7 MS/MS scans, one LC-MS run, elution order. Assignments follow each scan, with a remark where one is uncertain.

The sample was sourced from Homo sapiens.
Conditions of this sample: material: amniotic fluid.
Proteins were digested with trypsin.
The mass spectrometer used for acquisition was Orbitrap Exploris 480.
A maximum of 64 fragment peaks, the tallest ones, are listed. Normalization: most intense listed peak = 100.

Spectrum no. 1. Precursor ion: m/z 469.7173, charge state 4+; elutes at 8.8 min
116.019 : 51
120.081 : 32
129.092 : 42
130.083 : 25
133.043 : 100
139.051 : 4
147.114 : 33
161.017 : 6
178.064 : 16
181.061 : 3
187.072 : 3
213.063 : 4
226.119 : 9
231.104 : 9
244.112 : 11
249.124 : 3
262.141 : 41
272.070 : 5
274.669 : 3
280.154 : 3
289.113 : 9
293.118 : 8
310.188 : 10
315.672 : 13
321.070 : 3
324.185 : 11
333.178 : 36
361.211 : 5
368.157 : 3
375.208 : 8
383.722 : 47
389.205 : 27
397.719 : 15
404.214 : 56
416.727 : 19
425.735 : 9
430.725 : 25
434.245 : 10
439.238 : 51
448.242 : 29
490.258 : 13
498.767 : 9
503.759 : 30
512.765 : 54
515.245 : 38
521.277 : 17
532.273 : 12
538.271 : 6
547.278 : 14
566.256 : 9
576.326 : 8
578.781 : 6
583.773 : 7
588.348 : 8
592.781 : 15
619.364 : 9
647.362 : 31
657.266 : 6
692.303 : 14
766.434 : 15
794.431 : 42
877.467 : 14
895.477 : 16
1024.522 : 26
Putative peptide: RYK[+57.0215]AAFTEC[+57.0215]C[+57.0215]QAADK
Est. probability: 0.50
Other candidates: [+57.0215]-RYKAAFTEC[+57.0215]C[+57.0215]QAADK, 0.20
Labelled peaks (first sequence): F immonium (120.081), C(cam) immonium (133.043), y1 (147.114), AD internal (187.072), FT internal (249.124), y2 (262.141), b4-NH3++ (280.154), b5-NH3++ (315.672), C[+57.0215]C[+57.0215] internal (321.070), b5++ (324.185), y3 (333.178), b6-NH3++ (389.205), b6++ (397.719), y4 (404.214), b7-H2O++ (439.238), b7++ (448.242), b8-H2O++ (503.759), b8++ (512.765), y5-NH3 (515.245), y5 (532.273), b4 (576.326), b9-H2O++ (583.773), b9++ (592.781), a5 (619.364), b5 (647.362), y6 (692.303), a6 (766.434), b6 (794.431), b7-H2O (877.467), b7 (895.477), b8 (1024.522)

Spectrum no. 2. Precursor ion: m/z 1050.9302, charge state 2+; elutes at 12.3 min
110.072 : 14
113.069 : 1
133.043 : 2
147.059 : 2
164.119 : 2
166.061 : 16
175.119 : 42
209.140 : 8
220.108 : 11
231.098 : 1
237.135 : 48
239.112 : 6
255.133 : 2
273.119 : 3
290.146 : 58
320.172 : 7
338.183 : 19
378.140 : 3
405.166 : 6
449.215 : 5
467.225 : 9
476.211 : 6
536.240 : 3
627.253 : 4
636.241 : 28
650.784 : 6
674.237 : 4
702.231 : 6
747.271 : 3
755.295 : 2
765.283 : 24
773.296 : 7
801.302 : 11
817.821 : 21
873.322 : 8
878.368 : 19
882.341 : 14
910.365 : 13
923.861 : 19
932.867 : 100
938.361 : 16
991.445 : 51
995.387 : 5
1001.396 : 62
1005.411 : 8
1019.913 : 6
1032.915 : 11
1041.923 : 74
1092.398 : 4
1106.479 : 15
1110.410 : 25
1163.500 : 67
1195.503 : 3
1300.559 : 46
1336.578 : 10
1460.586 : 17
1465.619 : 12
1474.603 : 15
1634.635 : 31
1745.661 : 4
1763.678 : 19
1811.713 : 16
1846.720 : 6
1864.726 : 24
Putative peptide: VHTEC[+57.0215]C[+71.0371]HGDLLEC[+57.0215]ADDR
Est. probability: 0.90
Bond coverage: 15 of 16; Taxon: Homo sapiens; Stretches of unproven order: A14-D15
Labelled peaks: H immonium (110.072), C(cam) immonium (133.043), y1 (175.119), a2 (209.140), TE internal (231.098), b2 (237.135), HT internal (239.112), y2-NH3 (273.119), y2 (290.146), b3-H2O (320.172), b3 (338.183), b4-H2O (449.215), b4 (467.225), y4 (476.211), b5 (627.253), y5 (636.241), y11++ (650.784), y6-H2O (747.271), y6 (765.283), b6 (801.302), y13++ (817.821), y7 (878.368), y14++ (882.341), a7 (910.365), y15-H2O++ (923.861), y15++ (932.867), b7 (938.361), y8 (991.445), b8 (995.387), y16++ (1001.396), parent-H2O++ (1041.923), b9-H2O (1092.398), y9 (1106.479), b9 (1110.410), y10 (1163.500), y11 (1300.559), b11 (1336.578), b12 (1465.619), y12 (1474.603), y13 (1634.635), y14-H2O (1745.661), y14 (1763.678), b15 (1811.713), y15-H2O (1846.720), y15 (1864.726)

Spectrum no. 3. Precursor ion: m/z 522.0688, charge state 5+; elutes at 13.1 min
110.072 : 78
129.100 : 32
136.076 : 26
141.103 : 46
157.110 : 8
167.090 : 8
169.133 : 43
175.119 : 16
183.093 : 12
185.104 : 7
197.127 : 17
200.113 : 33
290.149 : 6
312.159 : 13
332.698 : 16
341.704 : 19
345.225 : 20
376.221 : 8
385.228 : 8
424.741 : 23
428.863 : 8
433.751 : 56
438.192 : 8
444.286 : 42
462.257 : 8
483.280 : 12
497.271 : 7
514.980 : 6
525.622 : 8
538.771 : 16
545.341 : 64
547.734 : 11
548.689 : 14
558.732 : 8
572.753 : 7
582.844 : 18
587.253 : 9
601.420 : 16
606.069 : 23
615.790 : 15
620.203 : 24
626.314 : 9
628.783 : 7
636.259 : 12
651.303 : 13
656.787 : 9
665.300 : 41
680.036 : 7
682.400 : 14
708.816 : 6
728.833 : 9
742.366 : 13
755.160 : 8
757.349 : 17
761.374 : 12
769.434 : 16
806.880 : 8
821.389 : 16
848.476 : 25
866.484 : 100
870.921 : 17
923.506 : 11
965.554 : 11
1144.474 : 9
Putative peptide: KPVD[+57.0215]EYKDC[+57.0215]HLAQVPSHTVVAR
Est. probability: 0.25
Other candidates: K[+57.0215]PVDEYKDC[+57.0215]HLAQVPSHTVVAR, 0.20; [+57.0215]-KPVDEYKDC[+57.0215]HLAQVPSHTVVAR, 0.20
Labelled peaks (first sequence): H immonium (110.072), Y immonium (136.076), y1-H2O (157.110), PV-CO internal (169.133), y1 (175.119), PV internal (197.127), y6-H2O++ (332.698), y6++ (341.704), y3 (345.225), y8-H2O++ (424.741), y8++ (433.751), y9++ (483.280), b4 (497.271), y5 (545.341), b5 (626.314), b10-NH3++ (656.787), b10++ (665.300), y6 (682.400), y19+++ (761.374), y7 (769.434), b13++ (821.389), y8-H2O (848.476), y8 (866.484), b14++ (870.921), y9 (965.554)

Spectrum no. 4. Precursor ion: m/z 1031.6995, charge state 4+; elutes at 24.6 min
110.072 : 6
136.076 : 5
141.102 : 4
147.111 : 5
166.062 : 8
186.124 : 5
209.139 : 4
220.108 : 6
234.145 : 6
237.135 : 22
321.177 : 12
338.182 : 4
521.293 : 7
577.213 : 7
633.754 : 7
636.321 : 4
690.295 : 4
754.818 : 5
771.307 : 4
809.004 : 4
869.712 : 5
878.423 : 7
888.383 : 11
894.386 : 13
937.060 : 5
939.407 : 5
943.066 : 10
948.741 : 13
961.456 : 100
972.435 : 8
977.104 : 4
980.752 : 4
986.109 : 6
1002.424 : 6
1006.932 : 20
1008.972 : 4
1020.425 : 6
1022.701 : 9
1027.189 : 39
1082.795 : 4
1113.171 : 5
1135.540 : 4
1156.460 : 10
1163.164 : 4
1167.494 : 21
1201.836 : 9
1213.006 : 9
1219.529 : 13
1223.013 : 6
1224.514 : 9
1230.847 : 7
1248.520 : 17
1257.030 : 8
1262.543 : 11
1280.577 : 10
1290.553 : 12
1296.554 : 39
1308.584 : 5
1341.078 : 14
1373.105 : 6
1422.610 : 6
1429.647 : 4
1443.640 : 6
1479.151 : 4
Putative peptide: VHTEC[+57.0215]C[+57.0215]HGDLLEC[+57.0215]ADDRADLAK[+114.0317]YIC[+57.0215]ENQDSISSK
Est. probability: 0.30
Labelled peaks: H immonium (110.072), Y immonium (136.076), y1 (147.111), a2 (209.139), y2 (234.145), b2 (237.135), y3 (321.177), b3 (338.182), y5 (521.293), y6 (636.321), y8 (878.423), b22+++ (894.386), b23+++ (948.741), y24+++ (972.435), y33++++ (1006.932), parent-H2O++++ (1027.189), b26+++ (1082.795), y28+++ (1113.171), y10 (1167.494), b29+++ (1201.836), b30+++ (1230.847), y11 (1280.577), y32+++ (1296.554), b22++ (1341.078), b23++ (1422.610), y12 (1443.640), b24++ (1479.151)

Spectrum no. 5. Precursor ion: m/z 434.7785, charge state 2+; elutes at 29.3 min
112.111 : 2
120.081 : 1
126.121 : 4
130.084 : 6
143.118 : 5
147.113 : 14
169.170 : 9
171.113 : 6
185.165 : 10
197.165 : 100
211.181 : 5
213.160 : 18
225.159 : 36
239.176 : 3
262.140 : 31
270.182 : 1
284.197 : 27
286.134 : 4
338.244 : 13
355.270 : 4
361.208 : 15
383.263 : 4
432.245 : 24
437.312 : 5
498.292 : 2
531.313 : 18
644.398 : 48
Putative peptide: [+26.0157]-VVLVAVDK
Est. probability: 0.85
Bond coverage: 6 of 7; Taxon: Homo sapiens; Stretches of unproven order: V1-V2
Labelled peaks: y1-NH3 (130.084), VA-CO internal (143.118), y1 (147.113), VA internal (171.113), VL-CO internal (185.165), a2 (197.165), VL internal (213.160), b2 (225.159), y2 (262.140), VAV internal (270.182), LVA internal (284.197), b3 (338.244), y3 (361.208), VLVA internal (383.263), y4 (432.245), b4 (437.312), y5 (531.313), y6 (644.398)

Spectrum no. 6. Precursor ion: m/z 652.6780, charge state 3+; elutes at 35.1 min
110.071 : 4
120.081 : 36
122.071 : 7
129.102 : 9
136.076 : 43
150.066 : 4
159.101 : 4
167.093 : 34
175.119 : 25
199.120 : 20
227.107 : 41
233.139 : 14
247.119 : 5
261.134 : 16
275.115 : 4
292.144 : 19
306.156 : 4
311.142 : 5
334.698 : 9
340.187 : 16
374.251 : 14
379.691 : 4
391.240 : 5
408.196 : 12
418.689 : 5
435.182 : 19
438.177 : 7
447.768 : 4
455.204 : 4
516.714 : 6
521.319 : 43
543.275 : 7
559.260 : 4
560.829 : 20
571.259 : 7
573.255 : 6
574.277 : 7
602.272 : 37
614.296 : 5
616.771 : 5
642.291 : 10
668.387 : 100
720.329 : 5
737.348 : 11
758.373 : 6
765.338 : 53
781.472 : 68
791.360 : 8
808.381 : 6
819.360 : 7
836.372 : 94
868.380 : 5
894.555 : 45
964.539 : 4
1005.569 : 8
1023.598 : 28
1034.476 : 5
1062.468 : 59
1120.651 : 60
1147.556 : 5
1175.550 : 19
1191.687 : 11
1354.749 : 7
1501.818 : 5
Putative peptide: H[+57.0215]PYFYAPELLFFAKR
Est. probability: 0.65
Other candidates: [+57.0215]-HPYFYAPELLFFAKR, 0.05
Labelled peaks (first sequence): H immonium (110.071), F immonium (120.081), Y immonium (136.076), a1 (167.093), y1 (175.119), b2 (292.144), y5++ (334.698), PEL internal (340.187), y3 (374.251), y6++ (391.240), b6++ (418.689), b3 (455.204), y4 (521.319), y9++ (560.829), PYFY internal (571.259), a4 (574.277), b4 (602.272), PYFYA internal (642.291), y5 (668.387), b5 (765.338), y6 (781.472), a6 (808.381), b6 (836.372), y7 (894.555), y8 (1023.598), a8 (1034.476), b8 (1062.468), y9 (1120.651), a9 (1147.556), b9 (1175.550), y10 (1191.687), y11 (1354.749), y12 (1501.818)

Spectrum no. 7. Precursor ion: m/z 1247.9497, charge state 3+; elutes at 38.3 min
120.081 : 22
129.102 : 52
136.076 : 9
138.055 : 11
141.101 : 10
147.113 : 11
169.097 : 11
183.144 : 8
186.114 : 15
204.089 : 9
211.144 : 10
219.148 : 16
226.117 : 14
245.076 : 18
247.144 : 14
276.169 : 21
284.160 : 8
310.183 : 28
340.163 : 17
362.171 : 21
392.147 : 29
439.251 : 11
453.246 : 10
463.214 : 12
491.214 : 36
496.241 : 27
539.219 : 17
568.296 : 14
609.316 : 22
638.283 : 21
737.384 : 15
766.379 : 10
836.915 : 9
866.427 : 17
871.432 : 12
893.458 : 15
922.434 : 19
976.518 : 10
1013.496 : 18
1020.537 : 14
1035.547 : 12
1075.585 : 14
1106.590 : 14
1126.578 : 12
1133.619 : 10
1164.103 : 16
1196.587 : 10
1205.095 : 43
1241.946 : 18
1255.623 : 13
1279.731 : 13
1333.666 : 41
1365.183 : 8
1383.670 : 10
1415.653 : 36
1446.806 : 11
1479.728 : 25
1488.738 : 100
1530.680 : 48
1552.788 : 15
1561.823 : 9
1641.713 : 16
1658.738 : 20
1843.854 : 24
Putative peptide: VFDEFKPLVEEPQNLIK[+58.0055]QNC[+57.0215]ELFEQLGEYK
Est. probability: 0.70
Labelled peaks: F immonium (120.081), y1-H2O (129.102), Y immonium (136.076), y1 (147.113), PL internal (211.144), a2 (219.148), PQ internal (226.117), DE internal (245.076), b2 (247.144), FK internal (276.169), PQN internal (340.163), b3 (362.171), FDE internal (392.147), PQNL internal (453.246), b4 (491.214), y4 (496.241), PLVEE internal (568.296), b5 (638.283), y6 (737.384), b6 (766.379), b14++ (836.915), y7 (866.427), b15++ (893.458), y14++ (922.434), b8 (976.518), y8 (1013.496), b9 (1075.585), y9 (1126.578), b19++ (1164.103), y19-NH3++ (1196.587), y19++ (1205.095), parent-H2O+++ (1241.946), y10 (1255.623), b11 (1333.666), b22++ (1365.183), y22++ (1383.670), y11 (1415.653), y24-H2O++ (1479.728), y24++ (1488.738), y25++ (1552.788), y14 (1843.854)